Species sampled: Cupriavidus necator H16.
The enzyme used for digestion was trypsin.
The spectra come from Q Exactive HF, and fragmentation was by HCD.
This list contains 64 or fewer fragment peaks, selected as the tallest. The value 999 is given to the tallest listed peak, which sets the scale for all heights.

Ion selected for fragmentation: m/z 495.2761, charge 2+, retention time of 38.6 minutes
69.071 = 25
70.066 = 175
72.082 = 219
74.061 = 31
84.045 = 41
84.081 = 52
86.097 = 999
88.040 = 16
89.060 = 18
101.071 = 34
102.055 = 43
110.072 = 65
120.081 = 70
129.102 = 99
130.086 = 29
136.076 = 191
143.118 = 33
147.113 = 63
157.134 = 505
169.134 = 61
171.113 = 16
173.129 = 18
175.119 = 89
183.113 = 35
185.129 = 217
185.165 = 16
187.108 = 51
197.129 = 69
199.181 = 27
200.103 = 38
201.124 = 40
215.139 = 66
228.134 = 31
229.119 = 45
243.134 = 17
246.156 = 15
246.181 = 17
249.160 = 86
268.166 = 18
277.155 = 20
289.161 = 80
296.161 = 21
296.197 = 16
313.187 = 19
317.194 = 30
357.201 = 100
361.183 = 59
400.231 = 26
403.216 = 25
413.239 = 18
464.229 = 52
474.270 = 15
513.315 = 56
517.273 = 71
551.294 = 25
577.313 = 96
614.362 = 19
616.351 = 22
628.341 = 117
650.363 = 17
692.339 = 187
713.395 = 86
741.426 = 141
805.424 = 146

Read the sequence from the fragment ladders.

Neutral precursor mass: 988.538 Da, from m/z 495.2761 at charge 2+.

The y ladder begins at 19.018 (water plus a proton) and is read from the C-terminus:
y1 175.119: +156.101 = R
y2 246.156: +71.037 = A
y3 317.194: +71.038 = A
y4 464.229: +147.035 = M(+15.99)
y5 577.313: +113.084 = L/I
y6 692.339: +115.026 = D
y7 805.424: +113.085 = L/I
From: last y ion; to: whole peptide (MH+); difference: 184.12 = a mass that would fit A + L/I

Here is the b series, read from the N-terminus and starting from a proton (1.007):
b2 185.129: +184.122 = a mass that would fit A + L/I
b4 413.239: +228.110 = a mass that would fit D + L/I, or E + V, or M + P

Sequence with mass gaps: <gap 184.122>LDLM[+15.9949]AAR. Mass does not tell L from I, so L stands for either.

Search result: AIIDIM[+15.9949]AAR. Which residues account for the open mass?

- AI: calculated 184.121, observed 184.122
The peptide's calculated mass is 988.538 Da.

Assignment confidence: confident, 99%
Assigned peaks:
Imm-L/I: 86.097
a2: 157.134
b2: 185.129
y6: 692.339
y7: 805.424
y7-CH4SO: 741.426
y6-CH4SO: 628.341
y5: 577.313
y1: 175.119
y5++: 289.161
y5-CH4SO: 513.315
y4: 464.229
int. ID: 229.119
int. ID-CO: 201.124
y3: 317.194
y4-CH4SO: 400.231
y7++: 403.216
b4: 413.239
Imm-D: 88.040
y2: 246.156